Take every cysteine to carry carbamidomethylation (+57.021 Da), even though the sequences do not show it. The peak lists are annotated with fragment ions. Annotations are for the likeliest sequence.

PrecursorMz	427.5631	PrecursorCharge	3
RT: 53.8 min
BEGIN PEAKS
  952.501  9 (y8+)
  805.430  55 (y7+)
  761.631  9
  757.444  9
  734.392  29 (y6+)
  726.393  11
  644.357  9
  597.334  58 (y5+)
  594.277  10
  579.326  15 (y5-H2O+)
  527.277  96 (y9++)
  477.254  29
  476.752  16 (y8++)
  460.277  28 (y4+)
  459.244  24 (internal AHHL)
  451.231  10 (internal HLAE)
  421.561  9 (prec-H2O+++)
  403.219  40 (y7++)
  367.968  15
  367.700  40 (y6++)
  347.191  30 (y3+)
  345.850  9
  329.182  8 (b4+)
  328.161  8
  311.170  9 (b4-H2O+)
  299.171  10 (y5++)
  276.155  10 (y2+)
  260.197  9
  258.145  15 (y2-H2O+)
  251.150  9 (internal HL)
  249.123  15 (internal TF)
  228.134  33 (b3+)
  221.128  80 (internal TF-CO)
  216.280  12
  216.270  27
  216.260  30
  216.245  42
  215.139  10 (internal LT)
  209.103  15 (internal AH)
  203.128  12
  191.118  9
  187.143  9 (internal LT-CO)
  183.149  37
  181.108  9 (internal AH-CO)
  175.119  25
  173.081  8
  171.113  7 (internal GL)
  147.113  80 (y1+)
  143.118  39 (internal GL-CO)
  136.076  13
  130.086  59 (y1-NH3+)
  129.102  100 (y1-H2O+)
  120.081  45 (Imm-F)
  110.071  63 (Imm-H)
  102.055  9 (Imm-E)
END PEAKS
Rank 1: GGLTFAHHLAEK
Assignment confidence: 99%
Mods: none | Elemental formula: C58H89N17O16 | Calculated mass: 1279.6673 Da | Precursor mass error: +0.1 ppm | Intensity explained: 77% | Bond coverage: 9 of 11 | Protein match: Xanthine guanine phosphoribosyl transferase (NAMH_0531, B9L8J2) | Observed mass: 1279.667 Da

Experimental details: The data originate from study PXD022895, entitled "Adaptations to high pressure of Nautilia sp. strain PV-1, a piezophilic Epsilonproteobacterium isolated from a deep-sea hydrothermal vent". Source organism: Nautilia sp. PV-1. Recorded for this sample: strain: PV-1; material: cells; genome: NZ_CP026530. The peptides result from digestion with trypsin. Which instrument? Q Exactive HF.